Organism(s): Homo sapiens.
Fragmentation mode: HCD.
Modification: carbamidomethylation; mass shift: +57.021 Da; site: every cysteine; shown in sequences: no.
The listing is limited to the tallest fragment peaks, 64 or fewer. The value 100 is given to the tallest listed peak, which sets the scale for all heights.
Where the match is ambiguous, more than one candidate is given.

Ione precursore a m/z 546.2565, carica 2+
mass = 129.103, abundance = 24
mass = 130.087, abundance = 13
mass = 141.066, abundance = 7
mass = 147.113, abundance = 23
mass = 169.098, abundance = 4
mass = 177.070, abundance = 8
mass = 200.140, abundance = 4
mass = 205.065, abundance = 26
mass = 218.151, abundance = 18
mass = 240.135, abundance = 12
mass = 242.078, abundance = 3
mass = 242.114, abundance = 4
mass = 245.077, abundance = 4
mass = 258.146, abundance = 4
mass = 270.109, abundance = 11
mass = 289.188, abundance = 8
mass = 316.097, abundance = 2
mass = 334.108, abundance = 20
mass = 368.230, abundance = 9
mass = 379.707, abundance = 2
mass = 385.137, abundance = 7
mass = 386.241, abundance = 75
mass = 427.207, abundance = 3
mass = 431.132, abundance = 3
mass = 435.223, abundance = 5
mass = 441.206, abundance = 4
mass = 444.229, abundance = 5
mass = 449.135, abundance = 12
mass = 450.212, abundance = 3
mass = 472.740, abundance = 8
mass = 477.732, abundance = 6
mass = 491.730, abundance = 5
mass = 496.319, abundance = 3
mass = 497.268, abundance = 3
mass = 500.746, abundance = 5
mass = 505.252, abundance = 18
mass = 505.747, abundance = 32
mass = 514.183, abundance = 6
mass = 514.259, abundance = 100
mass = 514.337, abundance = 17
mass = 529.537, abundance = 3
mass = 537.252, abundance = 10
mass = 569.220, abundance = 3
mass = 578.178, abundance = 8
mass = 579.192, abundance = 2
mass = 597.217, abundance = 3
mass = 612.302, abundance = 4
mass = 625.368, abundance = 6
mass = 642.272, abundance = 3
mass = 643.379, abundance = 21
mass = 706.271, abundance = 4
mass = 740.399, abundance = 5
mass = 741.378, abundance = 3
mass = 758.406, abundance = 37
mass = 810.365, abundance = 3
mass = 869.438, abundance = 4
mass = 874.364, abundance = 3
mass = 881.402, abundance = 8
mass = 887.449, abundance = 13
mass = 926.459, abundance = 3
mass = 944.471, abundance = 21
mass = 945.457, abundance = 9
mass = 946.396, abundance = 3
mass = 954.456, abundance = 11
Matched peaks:
- y1, 147.113
- y2, 218.151
- y3, 289.188
- y4, 386.241
- y5, 514.337
- y6, 643.379
- y7, 758.406
- y7^2, 379.707
- y8, 887.449
- y8^2, 444.229
- y9, 944.471
- y9^2, 472.740
- b2, 205.065
- b3, 334.108
- b4, 449.135
- b5, 578.178
- b6, 706.271
- b8, 874.364
- y1-H2O, 129.103
- y1-NH3, 130.087
- y2-H2O, 200.140
- y4-H2O, 368.230
- y6-H2O, 625.368
- y7-H2O, 740.399
- y7-NH3, 741.378
- y8-H2O, 869.438
- y8-H2O^2, 435.223
- y9-H2O, 926.459
- b2-CH4SO, 141.066
- b3-CH4SO, 270.109
- b3-H2O, 316.097
- b4-CH4SO, 385.137
- b5-CH4SO, 514.183
- b6-CH4SO, 642.272
- b8-CH4SO, 810.365
- b9-CH4SO, 881.402
- a2, 177.070
- prec-CH4SO^2, 514.259
- prec-H2O^2, 537.252
- internal PA, 169.098
- internal PAA, 240.135
- internal ED, 245.077
- internal EK, 258.146
Leading candidate: M[Oxidation]GEDEKPAAK (confidence 99%)
Monoisotopic mass: 1090.4965 Da
Mass error: +1.8 ppm
Explained intensity: 82%
Organism: Homo sapiens
Order not shown by the fragments: none